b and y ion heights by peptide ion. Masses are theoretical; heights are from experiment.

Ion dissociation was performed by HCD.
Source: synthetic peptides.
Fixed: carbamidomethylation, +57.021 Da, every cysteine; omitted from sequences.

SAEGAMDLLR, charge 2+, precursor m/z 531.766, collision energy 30
159.076 599 b2
175.119 180 y1
288.119 100 b3
288.203 110 y2
324.181 30 y5^2
345.140 30 b4
401.287 200 y3
416.178 40 b5
516.314 380 y4
647.354 450 y5
718.392 220 y6
775.413 999 y7
904.456 569 y8

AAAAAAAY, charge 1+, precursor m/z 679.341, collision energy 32
143.081 140 b2
182.081 70 y1
214.119 589 b3
253.118 100 y2
285.156 809 b4
324.155 20 y3
356.193 999 b5
395.193 20 y4
427.230 639 b6
498.267 70 b7

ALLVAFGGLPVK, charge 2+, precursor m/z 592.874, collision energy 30
147.113 110 y1
185.128 639 b2
246.181 30 y2
298.213 749 b3
343.234 669 y3
359.218 20 y7^2
397.281 150 b4
444.271 10 y9^2
456.318 40 y4
468.318 60 b5
500.813 10 y10^2
513.340 80 y5
557.355 40 y11^2
570.361 320 y6
615.386 10 b6
717.429 480 y7
729.429 20 b8
788.466 999 y8
842.513 10 b9
887.535 519 y9
1000.619 230 y10

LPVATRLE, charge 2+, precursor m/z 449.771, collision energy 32
148.060 10 y1
211.144 140 b2
310.213 10 b3
319.703 10 b6^2
393.229 549 y7^2
417.246 20 y3
518.293 130 y4
589.330 999 y5
688.399 739 y6
785.452 280 y7

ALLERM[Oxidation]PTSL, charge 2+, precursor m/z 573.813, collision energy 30
132.102 170 y1
185.128 999 b2
219.134 599 y2
298.213 180 b3
365.699 60 b6^2
417.234 200 y4
464.750 80 b8^2
481.752 220 y8^2
508.266 120 b9^2
564.270 170 y5
583.356 110 b5
720.371 220 y6
730.392 340 b6
849.413 609 y7
928.492 370 b8
962.498 749 y8
1015.524 130 b9